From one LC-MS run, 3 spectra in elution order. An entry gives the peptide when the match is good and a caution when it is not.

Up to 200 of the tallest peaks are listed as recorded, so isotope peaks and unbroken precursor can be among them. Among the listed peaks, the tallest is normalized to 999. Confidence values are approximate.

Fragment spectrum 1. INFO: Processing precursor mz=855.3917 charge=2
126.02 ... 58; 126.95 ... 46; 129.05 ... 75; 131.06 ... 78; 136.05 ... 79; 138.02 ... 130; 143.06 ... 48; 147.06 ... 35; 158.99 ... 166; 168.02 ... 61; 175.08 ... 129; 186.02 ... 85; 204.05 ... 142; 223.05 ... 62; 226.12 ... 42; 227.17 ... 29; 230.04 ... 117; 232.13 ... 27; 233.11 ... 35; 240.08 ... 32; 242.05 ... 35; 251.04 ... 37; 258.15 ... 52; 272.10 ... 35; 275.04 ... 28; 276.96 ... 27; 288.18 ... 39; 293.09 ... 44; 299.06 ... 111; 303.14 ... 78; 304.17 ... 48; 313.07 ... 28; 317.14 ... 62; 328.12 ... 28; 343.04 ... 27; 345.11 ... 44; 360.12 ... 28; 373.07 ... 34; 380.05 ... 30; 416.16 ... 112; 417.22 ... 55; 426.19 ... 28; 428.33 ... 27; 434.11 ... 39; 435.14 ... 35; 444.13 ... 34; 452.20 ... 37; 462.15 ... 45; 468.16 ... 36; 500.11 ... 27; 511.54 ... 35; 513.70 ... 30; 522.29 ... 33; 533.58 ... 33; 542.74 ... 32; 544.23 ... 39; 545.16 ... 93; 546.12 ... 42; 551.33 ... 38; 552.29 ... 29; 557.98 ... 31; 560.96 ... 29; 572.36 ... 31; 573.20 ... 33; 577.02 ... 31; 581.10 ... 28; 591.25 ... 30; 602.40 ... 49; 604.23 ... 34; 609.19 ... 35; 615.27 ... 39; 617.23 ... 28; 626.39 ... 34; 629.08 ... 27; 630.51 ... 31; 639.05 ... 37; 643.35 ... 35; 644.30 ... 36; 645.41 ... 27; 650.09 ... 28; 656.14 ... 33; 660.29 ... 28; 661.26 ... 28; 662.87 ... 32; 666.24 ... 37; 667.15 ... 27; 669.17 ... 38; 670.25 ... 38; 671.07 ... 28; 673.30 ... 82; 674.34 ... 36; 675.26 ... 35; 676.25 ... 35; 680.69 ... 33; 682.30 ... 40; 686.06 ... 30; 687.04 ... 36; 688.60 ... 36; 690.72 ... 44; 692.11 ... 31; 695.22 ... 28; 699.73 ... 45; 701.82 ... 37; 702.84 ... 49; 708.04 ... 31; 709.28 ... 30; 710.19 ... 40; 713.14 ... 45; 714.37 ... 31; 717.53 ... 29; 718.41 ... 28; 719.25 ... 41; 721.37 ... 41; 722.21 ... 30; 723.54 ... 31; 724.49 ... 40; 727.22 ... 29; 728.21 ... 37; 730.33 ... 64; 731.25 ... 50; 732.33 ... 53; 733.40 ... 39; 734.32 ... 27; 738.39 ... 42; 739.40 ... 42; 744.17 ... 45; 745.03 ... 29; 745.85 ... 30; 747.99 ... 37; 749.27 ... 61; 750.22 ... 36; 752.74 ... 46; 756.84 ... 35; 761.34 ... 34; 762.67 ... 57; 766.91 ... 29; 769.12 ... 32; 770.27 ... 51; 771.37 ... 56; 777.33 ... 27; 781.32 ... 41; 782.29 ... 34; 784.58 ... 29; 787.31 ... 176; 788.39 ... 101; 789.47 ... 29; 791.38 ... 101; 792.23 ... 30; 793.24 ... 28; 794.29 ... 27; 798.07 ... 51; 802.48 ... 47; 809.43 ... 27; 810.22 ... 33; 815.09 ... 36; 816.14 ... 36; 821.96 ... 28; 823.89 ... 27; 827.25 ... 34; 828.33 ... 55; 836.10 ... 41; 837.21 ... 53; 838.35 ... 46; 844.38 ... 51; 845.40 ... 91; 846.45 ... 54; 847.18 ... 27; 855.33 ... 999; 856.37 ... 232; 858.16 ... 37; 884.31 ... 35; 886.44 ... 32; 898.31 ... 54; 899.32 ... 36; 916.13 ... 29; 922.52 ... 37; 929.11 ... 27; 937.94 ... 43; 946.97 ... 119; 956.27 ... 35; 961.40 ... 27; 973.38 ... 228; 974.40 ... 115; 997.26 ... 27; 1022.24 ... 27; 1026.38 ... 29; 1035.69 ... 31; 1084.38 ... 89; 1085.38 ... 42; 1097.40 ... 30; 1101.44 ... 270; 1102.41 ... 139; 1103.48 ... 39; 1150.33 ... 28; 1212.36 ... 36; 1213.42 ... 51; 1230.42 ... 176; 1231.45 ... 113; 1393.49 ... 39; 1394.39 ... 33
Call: SAASYEQENQE[+57.0215]LQR
Confidence: 0.40
Competing matches: SAASYEQE[+57.0215]NQELQR (0.30)
The peaks do not settle the modification site.
Assignments, taking the likeliest candidate: a2 at 131.06; Imm-Y at 136.05; b2 at 158.99; y1 at 175.08; b3 at 230.04; b4-H2O at 299.06; y2 at 303.14; b4 at 317.14; y3 at 416.16; b5-H2O at 462.15; b6 at 609.19; b7-H2O at 719.25; y5 at 730.33; y6 at 844.38; y7 at 973.38; y7 M+1 at 974.40; y8 at 1101.44; y8 M+1 at 1102.41; y9 at 1230.42; y9 M+1 at 1231.45; y10 at 1393.49; y10 M+1 at 1394.39

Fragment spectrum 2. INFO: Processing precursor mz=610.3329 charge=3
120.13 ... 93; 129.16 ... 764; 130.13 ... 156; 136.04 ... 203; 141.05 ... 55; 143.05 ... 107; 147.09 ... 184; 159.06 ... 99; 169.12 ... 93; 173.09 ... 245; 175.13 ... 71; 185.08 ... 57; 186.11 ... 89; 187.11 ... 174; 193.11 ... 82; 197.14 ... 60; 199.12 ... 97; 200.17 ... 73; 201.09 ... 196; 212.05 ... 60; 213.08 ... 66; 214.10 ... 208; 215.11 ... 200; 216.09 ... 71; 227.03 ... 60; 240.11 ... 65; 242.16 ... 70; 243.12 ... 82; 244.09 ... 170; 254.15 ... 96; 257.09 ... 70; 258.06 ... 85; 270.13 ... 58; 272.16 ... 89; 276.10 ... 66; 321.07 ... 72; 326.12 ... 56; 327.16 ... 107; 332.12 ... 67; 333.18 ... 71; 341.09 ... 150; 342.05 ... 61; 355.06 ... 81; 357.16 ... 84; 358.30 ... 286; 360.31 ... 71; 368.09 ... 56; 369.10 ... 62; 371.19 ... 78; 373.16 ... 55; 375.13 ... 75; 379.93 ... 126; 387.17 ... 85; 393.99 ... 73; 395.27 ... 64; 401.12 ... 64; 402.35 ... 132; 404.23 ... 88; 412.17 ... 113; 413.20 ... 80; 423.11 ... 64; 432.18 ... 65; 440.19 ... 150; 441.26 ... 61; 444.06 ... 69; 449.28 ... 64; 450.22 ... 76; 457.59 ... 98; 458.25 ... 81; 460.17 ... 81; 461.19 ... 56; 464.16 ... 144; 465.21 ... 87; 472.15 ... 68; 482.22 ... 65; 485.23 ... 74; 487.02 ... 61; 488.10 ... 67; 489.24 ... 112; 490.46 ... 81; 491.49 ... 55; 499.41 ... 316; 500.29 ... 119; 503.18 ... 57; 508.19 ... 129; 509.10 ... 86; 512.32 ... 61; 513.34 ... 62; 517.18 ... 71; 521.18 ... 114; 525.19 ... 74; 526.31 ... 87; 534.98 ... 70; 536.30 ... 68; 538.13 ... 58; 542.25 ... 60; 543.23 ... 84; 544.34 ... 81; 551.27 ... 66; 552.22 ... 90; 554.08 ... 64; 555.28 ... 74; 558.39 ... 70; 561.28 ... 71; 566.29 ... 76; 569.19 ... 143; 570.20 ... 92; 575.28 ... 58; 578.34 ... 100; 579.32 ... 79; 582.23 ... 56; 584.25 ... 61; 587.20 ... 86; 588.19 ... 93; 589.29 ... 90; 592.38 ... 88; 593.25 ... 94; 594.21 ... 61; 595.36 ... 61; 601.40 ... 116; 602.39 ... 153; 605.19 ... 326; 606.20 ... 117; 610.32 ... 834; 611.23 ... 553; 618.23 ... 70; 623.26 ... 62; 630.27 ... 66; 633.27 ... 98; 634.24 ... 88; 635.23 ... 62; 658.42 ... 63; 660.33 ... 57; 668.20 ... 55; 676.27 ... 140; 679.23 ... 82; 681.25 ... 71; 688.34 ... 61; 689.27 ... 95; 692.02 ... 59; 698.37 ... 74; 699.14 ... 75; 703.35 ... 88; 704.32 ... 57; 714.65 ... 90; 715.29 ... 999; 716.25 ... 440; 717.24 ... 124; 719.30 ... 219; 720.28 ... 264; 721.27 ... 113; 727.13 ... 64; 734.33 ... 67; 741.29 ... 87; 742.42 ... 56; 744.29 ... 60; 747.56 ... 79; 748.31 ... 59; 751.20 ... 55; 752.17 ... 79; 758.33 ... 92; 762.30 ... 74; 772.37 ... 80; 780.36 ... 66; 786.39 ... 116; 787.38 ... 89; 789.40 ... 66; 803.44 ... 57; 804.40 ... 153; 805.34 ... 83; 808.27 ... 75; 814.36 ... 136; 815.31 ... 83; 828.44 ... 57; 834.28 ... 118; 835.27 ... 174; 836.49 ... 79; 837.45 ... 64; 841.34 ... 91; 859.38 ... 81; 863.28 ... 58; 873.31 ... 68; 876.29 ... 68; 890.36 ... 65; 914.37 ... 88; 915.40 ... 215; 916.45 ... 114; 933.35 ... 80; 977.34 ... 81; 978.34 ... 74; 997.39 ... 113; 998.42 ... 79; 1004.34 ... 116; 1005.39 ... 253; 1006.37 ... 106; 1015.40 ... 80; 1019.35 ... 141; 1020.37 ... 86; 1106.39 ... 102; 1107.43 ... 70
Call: [+57.0215]-VGLKPAYQTVPENVEK
Confidence: 0.70
Competing matches: none close
Assignments: a1 or y1-H2O at 129.16; Imm-Y at 136.04; y1 at 147.09; a2 at 186.11; b2 at 214.10; y2 at 276.10; b3 at 327.16; y3 at 375.13; y8 2+ or b8 2+ at 458.25; y4 at 489.24; b9-H2O 2+ at 499.41; b9 2+ at 508.19; b5 at 552.22; y5 at 618.23; b6 at 623.26; y6 at 715.29; y6 M+1 at 716.25; b7 at 786.39; y7 at 814.36; y7 M+1 at 815.31; b8 at 914.37; y8 at 915.40; y8 M+1 at 916.45

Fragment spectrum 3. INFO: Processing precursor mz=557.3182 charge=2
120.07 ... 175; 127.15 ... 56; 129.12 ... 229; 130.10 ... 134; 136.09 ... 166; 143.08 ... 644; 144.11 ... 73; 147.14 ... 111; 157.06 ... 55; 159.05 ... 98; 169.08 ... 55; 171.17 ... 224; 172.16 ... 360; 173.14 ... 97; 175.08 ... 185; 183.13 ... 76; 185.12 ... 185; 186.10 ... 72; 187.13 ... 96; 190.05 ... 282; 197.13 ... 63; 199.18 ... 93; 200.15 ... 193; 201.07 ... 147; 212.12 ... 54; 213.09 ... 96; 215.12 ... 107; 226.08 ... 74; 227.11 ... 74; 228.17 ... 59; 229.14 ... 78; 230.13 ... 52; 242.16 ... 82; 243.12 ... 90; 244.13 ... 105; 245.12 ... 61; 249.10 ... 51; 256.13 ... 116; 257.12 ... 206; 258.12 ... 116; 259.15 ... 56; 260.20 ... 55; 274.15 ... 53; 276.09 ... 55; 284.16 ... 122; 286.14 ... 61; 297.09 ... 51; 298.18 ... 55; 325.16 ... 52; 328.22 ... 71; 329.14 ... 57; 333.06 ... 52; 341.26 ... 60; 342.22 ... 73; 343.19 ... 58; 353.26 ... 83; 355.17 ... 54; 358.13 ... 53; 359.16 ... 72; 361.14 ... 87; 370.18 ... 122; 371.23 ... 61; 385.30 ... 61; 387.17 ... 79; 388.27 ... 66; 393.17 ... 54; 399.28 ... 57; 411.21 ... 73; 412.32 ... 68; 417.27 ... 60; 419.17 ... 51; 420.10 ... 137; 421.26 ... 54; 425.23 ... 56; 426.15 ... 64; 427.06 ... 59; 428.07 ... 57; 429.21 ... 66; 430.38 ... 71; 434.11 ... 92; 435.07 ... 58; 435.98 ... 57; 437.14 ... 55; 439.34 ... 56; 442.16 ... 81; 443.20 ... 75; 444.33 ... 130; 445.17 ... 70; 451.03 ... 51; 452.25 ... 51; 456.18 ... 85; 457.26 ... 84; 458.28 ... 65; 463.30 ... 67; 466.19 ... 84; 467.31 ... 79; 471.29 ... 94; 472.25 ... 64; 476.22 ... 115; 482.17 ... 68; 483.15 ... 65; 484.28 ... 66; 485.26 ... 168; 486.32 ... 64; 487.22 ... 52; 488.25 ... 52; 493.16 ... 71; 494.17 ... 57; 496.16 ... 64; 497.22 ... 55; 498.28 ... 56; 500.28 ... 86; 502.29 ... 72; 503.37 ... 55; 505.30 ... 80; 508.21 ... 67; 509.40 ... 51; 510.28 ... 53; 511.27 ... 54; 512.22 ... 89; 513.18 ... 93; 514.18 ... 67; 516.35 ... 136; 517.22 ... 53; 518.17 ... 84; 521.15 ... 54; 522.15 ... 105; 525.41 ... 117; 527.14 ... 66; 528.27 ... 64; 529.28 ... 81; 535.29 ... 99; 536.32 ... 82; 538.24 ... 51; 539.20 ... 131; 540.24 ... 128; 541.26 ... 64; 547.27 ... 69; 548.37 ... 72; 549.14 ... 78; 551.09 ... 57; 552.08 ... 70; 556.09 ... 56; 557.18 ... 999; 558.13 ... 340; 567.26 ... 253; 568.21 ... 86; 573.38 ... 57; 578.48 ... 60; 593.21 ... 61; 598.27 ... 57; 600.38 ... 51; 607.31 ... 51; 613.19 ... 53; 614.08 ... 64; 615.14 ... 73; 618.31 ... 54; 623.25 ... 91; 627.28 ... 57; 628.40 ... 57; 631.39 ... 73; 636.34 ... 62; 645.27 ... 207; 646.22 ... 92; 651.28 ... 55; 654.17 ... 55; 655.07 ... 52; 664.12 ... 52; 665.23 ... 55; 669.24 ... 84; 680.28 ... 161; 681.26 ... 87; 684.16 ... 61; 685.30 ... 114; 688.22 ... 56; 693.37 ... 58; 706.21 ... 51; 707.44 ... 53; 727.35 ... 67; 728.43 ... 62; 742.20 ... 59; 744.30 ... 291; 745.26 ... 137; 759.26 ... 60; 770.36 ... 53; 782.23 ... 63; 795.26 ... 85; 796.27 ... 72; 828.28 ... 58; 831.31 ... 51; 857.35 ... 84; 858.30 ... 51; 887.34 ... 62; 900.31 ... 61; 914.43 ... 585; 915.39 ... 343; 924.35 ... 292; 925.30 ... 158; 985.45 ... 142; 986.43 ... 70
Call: [+57.0215]-AAGLVEEVLR
Confidence: 0.85
Competing matches: none close
Calculated monoisotopic mass: 1112.6190 Da | Matched intensity: 20% | Cleavages seen: 8 of 9 | From protein: Dolichyl-diphosphooligosaccharide--protein glycosyltransferase subunit 1 (A0A913YBF1) | Protein positions: 471-480
Assignments: b1 at 129.12; a2 at 172.16; y1 at 175.08; b2 at 200.15; a3 at 229.14; b3 at 257.12; b4 at 370.18; y3 at 387.17; b5-H2O at 451.03; y4 at 516.35; y4 M+1 at 517.22; precursor-H2O 2+ at 548.37; b6 at 598.27; y5 at 645.27; y5 M+1 at 646.22; b7 at 727.35; y6 at 744.30; y6 M+1 at 745.26; y7 at 857.35; y7 M+1 at 858.30; y8 at 914.43; y8 M+1 at 915.39; y9 at 985.45; y9 M+1 at 986.43

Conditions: The sample material stems from Exaiptasia diaphana. Host fraction separated from symbionts by centrifugation, freeze-dried; proteins from metabolite-extraction pellet by filter-aided prep (SDC, reduction, alkylation, trypsin), C18 desalting; nanoLC C18 gradient, Orbitrap Fusion Lumos DDA top-20 HCD, ion-trap MS2. The sample: material: host tissue fraction (symbionts removed). The enzyme used for digestion was trypsin. These are HCD spectra acquired on Orbitrap Fusion Lumos. The fragment scans are low resolution (about ±0.5 m/z).